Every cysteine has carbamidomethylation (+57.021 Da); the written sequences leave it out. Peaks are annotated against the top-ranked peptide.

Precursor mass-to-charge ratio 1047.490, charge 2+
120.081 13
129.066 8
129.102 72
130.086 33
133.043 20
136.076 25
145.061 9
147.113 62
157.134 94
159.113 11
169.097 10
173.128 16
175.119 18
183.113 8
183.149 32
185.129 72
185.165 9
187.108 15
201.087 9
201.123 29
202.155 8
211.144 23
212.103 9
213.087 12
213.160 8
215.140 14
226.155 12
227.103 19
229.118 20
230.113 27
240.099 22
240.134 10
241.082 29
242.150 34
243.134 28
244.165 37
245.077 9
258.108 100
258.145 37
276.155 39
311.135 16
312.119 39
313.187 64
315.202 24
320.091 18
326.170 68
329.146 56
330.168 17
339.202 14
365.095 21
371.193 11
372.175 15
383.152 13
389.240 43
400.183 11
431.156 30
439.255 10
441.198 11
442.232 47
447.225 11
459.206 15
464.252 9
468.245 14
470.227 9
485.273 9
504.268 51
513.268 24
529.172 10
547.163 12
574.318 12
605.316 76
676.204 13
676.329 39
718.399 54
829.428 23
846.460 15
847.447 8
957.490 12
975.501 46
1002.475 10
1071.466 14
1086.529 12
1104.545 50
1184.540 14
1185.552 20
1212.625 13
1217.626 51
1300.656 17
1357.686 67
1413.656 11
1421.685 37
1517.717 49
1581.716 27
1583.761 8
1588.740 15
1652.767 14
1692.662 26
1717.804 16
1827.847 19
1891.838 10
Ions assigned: [(157.13, "a(2)"), (605.32, "y(5)"), (185.13, "b(2)"), (129.10, "y(1)-H2O"), (1357.69, "y(12)-CH4SO"), (313.19, "b(3)"), (147.11, "y(1)"), (329.15, "int. QEA"), (718.40, "y(6)"), (1217.63, "y(10)"), (504.27, "y(4)"), (1104.55, "y(9)"), (1517.72, "y(13)-CH4SO"), (442.23, "b(4)"), (975.50, "y(8)"), (389.24, "y(3)"), (276.16, "y(2)"), (258.15, "y(2)-H2O"), (1421.69, "y(12)"), (130.09, "y(1)-NH3"), (1581.72, "y(13)"), (513.27, "b(5)"), (829.43, "y(7)-NH3"), (365.10, "int. CGM(ox)"), (133.04, "C(cam) immonium"), (330.17, "int. LTD"), (311.14, "int. QEA-H2O"), (1717.80, "y(15)-CH4SO"), (459.21, "int. TDLE"), (846.46, "y(7)"), (372.18, "int. LEE"), (1652.77, "y(14)"), (1086.53, "y(9)-H2O"), (957.49, "y(8)-H2O"), (371.19, "int. LQE"), (1891.84, "y(16)-H2O"), (485.27, "a(5)")]
ID: ALQEACGM(ox)LEEQLTDLEK (confidence 99%)
Modified residues: oxidation on M8
Formula: C86H144N22O34S2
Calculated monoisotopic mass: 2092.9657 Da
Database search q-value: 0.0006
Neutral mass: 2092.965 Da

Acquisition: The study's record names Spodoptera frugiperda and Trichoplusia ni. Experimental condition: strain: Sf21; material: cells; extract: tryptic peptides, high pH reversed-phase prefractionated; method: MaxQuant Andromeda peak list, HCD FTMS. The proteins were cleaved with trypsin. Multiply charged fragments may be listed at their singly charged m/z, since the data were charge-deconvoluted.